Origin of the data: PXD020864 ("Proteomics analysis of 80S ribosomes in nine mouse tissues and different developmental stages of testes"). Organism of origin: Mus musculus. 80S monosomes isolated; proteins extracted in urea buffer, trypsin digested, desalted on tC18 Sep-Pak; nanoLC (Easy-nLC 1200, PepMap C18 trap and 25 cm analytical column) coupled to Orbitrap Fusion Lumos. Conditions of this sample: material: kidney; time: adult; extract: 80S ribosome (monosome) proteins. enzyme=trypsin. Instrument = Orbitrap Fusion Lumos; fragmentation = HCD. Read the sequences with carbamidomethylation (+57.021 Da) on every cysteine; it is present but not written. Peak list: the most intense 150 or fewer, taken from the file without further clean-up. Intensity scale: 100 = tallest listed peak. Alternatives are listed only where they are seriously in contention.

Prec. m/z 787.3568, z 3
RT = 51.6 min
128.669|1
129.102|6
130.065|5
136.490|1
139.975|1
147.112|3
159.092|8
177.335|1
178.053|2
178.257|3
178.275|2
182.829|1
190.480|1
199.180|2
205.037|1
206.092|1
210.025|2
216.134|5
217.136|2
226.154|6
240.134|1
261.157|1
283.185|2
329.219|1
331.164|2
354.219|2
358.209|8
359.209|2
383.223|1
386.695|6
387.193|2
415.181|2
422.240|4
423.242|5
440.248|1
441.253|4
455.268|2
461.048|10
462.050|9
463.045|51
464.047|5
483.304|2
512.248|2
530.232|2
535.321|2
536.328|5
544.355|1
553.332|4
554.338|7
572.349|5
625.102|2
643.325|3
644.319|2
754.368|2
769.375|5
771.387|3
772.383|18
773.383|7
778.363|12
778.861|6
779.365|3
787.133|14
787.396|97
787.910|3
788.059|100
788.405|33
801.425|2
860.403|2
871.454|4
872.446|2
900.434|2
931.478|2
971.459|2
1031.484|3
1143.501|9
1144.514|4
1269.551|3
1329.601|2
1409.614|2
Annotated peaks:
* 772.383 = y7+
* 1143.501 = b10+
* 358.209 = y3+
* 159.092 = immonium W
* 773.383 = y7+ isotope
* 386.695 = y7++
* 871.454 = y8+
* 1144.514 = b10+ isotope
* 1031.484 = y9+
* 771.387 = b6+
* 643.325 = b5+
* 971.459 = b8+
* 900.434 = b7+
* 530.232 = b4+
* 1329.601 = b11+
* 415.181 = int. PSTE
* 754.368 = y7-H2O+
* 206.092 = b3-H2O++
* 261.157 = y2+
Interpretation: HYQTIQEAGDWCVPSTEPKN
Confidence: 0.99
Other contenders: n/a
Mods: only the fixed ones | Formula: C102H150N28O35S | Calculated mass: 2359.0539 Da | Precursor mass error: -2.3 ppm | Matched intensity: 16% | Cleavages seen: 11 of 19 | Protein's organism: Mus musculus | Peptide ends: one end was not made by the enzyme | Order not fixed by the main ion series: H1-T4, G9-D10, P14-E17, K19-N20